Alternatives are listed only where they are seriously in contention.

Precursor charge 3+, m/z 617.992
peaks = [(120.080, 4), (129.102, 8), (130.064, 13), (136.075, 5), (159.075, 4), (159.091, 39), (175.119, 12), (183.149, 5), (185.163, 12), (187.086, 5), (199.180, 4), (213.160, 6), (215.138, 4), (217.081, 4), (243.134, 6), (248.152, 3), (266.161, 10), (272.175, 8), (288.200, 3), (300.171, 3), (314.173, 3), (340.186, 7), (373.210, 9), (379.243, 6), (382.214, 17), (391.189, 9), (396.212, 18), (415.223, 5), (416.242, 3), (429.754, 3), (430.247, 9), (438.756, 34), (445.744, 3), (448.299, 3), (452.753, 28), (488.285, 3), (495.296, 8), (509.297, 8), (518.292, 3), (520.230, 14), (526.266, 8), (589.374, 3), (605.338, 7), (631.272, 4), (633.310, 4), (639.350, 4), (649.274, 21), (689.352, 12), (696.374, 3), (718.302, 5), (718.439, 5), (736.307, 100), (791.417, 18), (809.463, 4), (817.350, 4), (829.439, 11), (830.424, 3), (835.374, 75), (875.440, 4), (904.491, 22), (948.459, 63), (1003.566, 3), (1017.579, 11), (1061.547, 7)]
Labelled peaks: 175.119 -> y_1 +R | 391.189 -> y_3 +SE | 520.230 -> y_4 +E | 649.274 -> y_5 +E | 736.307 -> y_6 +S | 835.374 -> y_7 +V | 948.459 -> y_8 +L | 1061.547 -> y_9 +I | 266.161 -> b_2 +HK | 605.338 -> b_5 +PIE | 791.417 -> b_6 +W | 396.212 -> b_6(2+) | 904.491 -> b_7 +I | 452.753 -> b_7(2+) | 1017.579 -> b_8 +L | 509.297 -> b_8(2+) | 631.272 -> y_5-H2O | 718.302 -> y_6-H2O | 248.152 -> b_2-H2O | 830.424 -> b_14-H2O(2+) | 185.163 -> internal-LV-CO | 213.160 -> internal-LV | 215.138 -> internal-IE-CO | 217.081 -> internal-SE | 243.134 -> internal-IE | 272.175 -> internal-WI-CO | 300.171 -> internal-WI | 340.186 -> internal-PIE | 526.266 -> internal-PIEW | 639.350 -> internal-PIEWI | 159.091 -> W immonium
Interpretation: HKPIEWILVSEESER
Certainty: 0.99
Formula: C83H130N22O26; Share of listed intensity explained: 72%; Bonds covered: 10 of 14; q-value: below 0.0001; Source protein: COP9 signalosome complex subunit 6 (csn-6, Q95PZ0); Residues: 167-181; Measured neutral mass: 1850.954 Da; Stretches of unproven order: H1-K2, P3-E5, S13-E14

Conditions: The sample is from Caenorhabditis elegans. Sample details: material: embryos; treatment: heat stress (26 °C); extract: GFP-Trap immunoprecipitation. enzyme=trypsin. Measured on Orbitrap Exploris 480 (HCD).